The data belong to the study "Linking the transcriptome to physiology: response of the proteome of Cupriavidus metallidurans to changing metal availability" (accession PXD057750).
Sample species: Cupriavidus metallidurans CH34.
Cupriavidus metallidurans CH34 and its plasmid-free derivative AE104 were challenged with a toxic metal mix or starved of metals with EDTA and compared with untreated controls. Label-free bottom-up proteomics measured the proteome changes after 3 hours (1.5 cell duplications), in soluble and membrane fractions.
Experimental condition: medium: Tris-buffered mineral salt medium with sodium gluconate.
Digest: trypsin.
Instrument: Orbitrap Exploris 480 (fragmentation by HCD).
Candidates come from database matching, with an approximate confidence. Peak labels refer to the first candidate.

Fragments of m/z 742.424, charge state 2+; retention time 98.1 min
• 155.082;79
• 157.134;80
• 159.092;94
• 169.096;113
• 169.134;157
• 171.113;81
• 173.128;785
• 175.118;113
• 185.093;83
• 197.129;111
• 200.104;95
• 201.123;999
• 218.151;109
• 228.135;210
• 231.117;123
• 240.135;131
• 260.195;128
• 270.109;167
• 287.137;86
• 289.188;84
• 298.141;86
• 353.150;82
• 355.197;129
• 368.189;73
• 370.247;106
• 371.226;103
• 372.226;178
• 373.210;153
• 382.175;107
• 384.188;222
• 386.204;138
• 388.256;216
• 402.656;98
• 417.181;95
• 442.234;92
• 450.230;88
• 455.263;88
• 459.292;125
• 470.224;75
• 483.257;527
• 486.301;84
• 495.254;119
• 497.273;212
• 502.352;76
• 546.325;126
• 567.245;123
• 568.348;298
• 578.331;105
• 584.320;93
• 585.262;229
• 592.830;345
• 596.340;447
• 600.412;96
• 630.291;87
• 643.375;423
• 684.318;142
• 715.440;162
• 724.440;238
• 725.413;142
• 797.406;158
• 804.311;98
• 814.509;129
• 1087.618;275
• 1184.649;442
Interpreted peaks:
ion	m/z
y2 +AK	218.151
y3 +A	289.188
y4 +V	388.256
y6 +VI	600.412
y7 +D	715.440
y8 +V	814.509
y11 +GDT	1087.618
y12 +P	1184.649
y12++	592.830
b2 +SI	201.123
y4-H2O	370.247
y4-NH3	371.226
y12-NH3++	584.320
a2	173.128
internal-PGD	270.109
internal-PGDTV	470.224
Candidates, best first:
1) SIVPGDTVDVIVAAK - 99%
Monoisotopic mass: 1482.8294 Da
Bonds covered: 9 of 14
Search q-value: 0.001
From protein: Fumarate hydratase class I (fumA, Q1LL24)
Location: 150-164
Precursor neutral mass: 1482.833 Da
Termini: one end was not made by the enzyme
Order taken from the database: S1-I2, G5-T7, V10-I11, A14-K15